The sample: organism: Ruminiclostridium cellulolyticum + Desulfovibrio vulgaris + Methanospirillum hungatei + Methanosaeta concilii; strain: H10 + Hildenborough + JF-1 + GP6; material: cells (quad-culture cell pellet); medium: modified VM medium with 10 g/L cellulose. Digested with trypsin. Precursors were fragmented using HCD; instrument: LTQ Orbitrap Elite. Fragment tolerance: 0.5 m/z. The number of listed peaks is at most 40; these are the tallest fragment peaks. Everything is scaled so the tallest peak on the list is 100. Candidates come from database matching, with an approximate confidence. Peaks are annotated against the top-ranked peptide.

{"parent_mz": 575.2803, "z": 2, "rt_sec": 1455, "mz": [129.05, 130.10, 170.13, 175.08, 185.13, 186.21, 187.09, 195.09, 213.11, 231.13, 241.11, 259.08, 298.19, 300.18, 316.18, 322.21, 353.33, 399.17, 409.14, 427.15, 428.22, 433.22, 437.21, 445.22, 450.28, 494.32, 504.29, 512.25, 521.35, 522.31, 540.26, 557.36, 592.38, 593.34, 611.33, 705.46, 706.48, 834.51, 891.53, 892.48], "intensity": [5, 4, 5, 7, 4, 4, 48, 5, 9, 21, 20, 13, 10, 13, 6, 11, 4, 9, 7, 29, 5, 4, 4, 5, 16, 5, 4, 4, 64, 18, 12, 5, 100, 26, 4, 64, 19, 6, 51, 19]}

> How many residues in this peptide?
Number of residues: 10.

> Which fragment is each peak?
y1 +R 175.08, y2 +F 322.21, y3 +Q 450.28, y4 +A 521.35, y5 +A 592.38, y6 +L 705.46, y6++ 353.33, y7 +E 834.51, y8 +G 891.53, b2 +EE 259.08, b3 +G 316.18, b4 +E 445.22, y3-NH3 433.22, y4-NH3 504.29, b2-H2O 241.11, b3-H2O 298.19, b4-H2O 427.15, b5-H2O 540.26, b6-H2O 611.33, a2 231.13, y4 iso1 522.31, y5 iso1 593.34, y6 iso1 706.48, y8 iso1 892.48

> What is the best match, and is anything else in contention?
{"EEGELAAQFR": "99%"}

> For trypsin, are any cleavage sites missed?
Missed cleavages: none.

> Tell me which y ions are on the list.
y1, y2, y3, y4, y5, y6, y7 and y8.